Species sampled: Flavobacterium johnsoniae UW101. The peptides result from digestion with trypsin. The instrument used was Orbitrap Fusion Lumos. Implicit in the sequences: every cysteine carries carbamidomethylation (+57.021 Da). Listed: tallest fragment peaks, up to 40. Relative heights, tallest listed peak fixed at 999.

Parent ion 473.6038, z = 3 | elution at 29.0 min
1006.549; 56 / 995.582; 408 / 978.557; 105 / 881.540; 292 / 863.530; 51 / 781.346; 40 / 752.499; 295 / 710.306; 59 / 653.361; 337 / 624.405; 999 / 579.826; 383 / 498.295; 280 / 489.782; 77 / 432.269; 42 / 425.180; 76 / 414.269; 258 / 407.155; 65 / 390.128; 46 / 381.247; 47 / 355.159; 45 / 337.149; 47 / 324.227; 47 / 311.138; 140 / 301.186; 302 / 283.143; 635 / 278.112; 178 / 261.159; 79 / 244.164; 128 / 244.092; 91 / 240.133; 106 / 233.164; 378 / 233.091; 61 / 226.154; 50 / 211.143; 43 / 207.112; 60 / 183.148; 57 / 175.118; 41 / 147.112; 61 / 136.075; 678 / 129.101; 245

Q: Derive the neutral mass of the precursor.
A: M = (m/z − 1.00728) × 3 = 1417.790 Da.

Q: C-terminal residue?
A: Lysine, i.e. K.

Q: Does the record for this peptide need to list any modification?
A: Modifications to report: none.

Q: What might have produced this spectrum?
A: IFYNEKPILGPK [confident]

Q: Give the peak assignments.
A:
y1 +K	147.11
y2 +P	244.16
y3 +G	301.19
y4 +L	414.27
y6 +PI	624.41
y7 +K	752.50
y8 +E	881.54
y9 +N	995.58
y9^2	498.30
y10^2 +Y	579.83
y11^2 +F	653.36
b2 +IF	261.16
y1-H2O	129.10
y2-H2O	226.15
y8-H2O	863.53
y8-H2O^2	432.27
y9-NH3	978.56
y9-NH3^2	489.78
a2	233.16
PI-CO internal	183.15
PI internal	211.14
NE internal	244.09
YN internal	278.11
FY-CO internal	283.14
FY internal	311.14
PIL internal	324.23
PILG internal	381.25
YNE internal	407.16
FYN internal	425.18
imm(Y)	136.08

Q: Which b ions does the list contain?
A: b2.

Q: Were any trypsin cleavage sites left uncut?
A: No missed cleavages.

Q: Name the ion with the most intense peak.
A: m/z 624.405 is assigned as y6, that is, the last 6 residues (PILGPK), charge 1+.

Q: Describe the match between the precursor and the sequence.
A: The theoretical value, m/z 473.6063, yields a relative error of -5.2 ppm.